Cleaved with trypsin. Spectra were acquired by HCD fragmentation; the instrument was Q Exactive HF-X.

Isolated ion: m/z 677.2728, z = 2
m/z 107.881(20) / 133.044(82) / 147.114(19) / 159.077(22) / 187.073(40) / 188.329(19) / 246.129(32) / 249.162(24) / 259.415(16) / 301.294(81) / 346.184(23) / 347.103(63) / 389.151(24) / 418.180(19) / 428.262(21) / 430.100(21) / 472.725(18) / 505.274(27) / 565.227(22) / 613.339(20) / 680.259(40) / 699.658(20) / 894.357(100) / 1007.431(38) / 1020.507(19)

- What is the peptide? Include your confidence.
  GEC[+57.0215]IDVDEC[+57.0215]EK
Confidence: 0.99

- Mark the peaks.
  imm(C(cam)): 133.044
y_1: 147.114
a_2: 159.077
b_2: 187.073
b_3: 347.103
int. C[+57.0215]ID: 389.151
y_3-H2O: 418.180
y_4: 565.227
y_5: 680.259
y_7: 894.357
y_8: 1007.431

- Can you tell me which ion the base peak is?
  Identity of m/z 894.357: y_7 - the last 7 residues (DVDECEK), charge 1+.

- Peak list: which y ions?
  y1, y4, y5, y7 and y8.

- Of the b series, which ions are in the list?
  b2 and b3.